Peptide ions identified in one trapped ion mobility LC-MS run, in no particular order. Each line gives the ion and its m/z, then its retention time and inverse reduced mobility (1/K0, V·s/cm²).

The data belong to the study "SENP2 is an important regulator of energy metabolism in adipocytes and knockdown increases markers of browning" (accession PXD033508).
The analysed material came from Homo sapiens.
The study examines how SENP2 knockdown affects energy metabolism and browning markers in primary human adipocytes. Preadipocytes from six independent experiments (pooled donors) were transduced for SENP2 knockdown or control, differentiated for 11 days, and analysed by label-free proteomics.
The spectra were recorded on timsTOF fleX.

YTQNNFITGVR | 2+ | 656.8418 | 25.3 min | 0.936
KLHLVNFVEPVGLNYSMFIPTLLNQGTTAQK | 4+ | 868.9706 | 78.7 min | 1.056
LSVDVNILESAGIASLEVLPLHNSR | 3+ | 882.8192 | 79.3 min | 1.114
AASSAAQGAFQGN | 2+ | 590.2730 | 7.0 min | 0.856
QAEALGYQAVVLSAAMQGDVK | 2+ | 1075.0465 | 60.7 min | 1.181
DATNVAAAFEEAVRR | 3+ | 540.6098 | 50.9 min | 0.833
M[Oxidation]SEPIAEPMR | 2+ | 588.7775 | 10.5 min | 0.858
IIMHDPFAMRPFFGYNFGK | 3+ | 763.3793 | 62.8 min | 0.896
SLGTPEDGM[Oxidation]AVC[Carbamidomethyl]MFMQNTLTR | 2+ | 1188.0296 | 62.3 min | 1.223
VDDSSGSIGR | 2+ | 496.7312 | 4.8 min | 0.795
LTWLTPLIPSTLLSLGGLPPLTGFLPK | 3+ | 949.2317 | 81.4 min | 1.034
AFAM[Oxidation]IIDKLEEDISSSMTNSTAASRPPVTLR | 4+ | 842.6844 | 79.2 min | 1.044
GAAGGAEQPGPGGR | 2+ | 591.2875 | 4.3 min | 0.829
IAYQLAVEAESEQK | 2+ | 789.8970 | 29.6 min | 0.998
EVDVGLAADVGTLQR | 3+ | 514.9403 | 39.3 min | 0.835
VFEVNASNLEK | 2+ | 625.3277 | 26.2 min | 0.942
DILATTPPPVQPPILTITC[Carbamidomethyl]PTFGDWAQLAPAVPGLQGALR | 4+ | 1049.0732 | 80.3 min | 1.153
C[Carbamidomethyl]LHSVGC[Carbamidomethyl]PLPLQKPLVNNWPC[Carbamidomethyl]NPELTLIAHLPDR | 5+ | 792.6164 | 64.0 min | 1.013
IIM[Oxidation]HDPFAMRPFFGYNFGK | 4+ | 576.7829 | 56.3 min | 0.867
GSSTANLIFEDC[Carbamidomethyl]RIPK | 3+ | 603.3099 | 35.2 min | 0.810
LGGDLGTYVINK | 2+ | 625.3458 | 31.7 min | 0.908
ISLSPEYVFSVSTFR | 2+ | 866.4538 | 69.1 min | 1.068
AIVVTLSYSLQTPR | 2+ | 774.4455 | 48.0 min | 1.075
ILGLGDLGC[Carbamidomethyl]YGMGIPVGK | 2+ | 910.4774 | 69.3 min | 1.089
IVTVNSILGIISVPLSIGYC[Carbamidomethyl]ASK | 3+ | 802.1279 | 80.6 min | 1.059
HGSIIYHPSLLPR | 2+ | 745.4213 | 22.3 min | 1.029
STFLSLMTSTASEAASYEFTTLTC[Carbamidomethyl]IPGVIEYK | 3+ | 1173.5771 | 80.8 min | 1.163
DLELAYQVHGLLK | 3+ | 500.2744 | 50.1 min | 0.798
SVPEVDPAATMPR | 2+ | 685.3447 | 25.2 min | 0.934
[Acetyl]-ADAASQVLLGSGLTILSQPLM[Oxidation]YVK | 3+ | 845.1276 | 81.0 min | 1.104
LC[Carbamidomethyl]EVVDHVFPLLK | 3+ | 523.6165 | 54.1 min | 0.836
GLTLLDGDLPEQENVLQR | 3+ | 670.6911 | 55.2 min | 0.860
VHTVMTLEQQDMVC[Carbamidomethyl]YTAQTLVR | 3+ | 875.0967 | 52.6 min | 0.975
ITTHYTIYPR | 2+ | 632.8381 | 15.5 min | 0.926
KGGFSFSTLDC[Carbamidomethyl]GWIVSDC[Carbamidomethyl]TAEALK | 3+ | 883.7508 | 63.5 min | 0.977
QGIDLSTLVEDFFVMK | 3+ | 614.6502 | 81.1 min | 0.843
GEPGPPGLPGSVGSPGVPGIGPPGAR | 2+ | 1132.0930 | 43.4 min | 1.190
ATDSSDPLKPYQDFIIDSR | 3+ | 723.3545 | 53.0 min | 0.831
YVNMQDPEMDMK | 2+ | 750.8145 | 25.8 min | 0.976
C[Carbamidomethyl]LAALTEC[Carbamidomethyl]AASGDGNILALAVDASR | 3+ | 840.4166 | 76.3 min | 1.036
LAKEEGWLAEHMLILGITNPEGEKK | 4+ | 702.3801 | 57.6 min | 0.932
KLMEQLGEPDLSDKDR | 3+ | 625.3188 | 18.8 min | 0.866
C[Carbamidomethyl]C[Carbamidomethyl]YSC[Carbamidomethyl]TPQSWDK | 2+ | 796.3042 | 17.2 min | 0.982
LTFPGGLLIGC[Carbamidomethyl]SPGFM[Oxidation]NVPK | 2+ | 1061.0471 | 69.7 min | 1.175
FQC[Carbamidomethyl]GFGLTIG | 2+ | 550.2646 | 55.8 min | 0.841
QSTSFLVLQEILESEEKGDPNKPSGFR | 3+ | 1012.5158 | 65.5 min | 1.066
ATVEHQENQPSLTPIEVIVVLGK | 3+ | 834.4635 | 70.3 min | 0.962
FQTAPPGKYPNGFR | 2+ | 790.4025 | 17.3 min | 1.000
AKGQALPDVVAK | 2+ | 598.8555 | 8.8 min | 0.888
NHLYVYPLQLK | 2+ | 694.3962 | 36.6 min | 1.003
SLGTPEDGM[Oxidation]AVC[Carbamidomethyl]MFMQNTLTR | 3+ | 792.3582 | 62.5 min | 0.975